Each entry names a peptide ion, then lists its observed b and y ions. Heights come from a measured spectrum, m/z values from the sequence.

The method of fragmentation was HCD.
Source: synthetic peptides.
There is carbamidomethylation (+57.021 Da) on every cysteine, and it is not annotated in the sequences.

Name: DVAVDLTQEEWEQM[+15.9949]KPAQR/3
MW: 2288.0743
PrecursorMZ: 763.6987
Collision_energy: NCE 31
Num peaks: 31
175.119 13 y1
215.103 95 b2
286.140 100 b3
303.178 4 y2
374.215 3 y3
385.208 7 b4
471.267 67 y4
500.235 3 b5
502.253 3 y8²⁺
595.293 5 y9²⁺
599.362 11 y5
613.319 2 b6
659.814 7 y10²⁺
714.367 1 b7
724.335 11 y11²⁺
746.398 7 y6
788.365 11 y12²⁺
838.888 30 y13²⁺
874.456 11 y7
895.431 16 y14²⁺
952.944 49 y15²⁺
971.468 3 b9
993.959 2 b17²⁺
1002.478 18 y16²⁺
1003.499 20 y8
1037.997 25 y17²⁺
1189.578 12 y9
1318.621 6 y10
1447.663 5 y11
1575.722 2 y12
1676.770 1 y13

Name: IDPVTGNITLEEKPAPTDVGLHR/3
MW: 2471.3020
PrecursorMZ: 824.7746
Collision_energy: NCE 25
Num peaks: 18
175.119 7 y1
229.118 16 b2
326.171 11 b3
425.239 6 b4
531.788 15 y10²⁺
581.352 5 y5
595.836 6 y11²⁺
781.420 7 y14²⁺
831.944 24 y15²⁺
888.486 9 y16²⁺
894.479 12 y8
974.018 38 y18²⁺
1024.531 100 b20²⁺
1024.542 100 y19²⁺
1062.569 30 y10
1074.076 17 y20²⁺
1122.603 74 y21²⁺
1180.116 11 y22²⁺

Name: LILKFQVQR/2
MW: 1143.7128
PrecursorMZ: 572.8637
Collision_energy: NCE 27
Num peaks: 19
175.119 10 y1
227.175 50 b2
303.178 5 y2
339.190 1 y5²⁺
340.259 10 b3
402.246 7 y3
403.238 29 y6²⁺
459.780 100 y7²⁺
468.354 4 b4
516.322 22 y8²⁺
530.305 21 y4
615.423 5 b5
677.373 90 y5
743.481 1 b6
805.468 44 y6
842.550 2 b7
918.552 58 y7
970.608 2 b8
1031.636 2 y8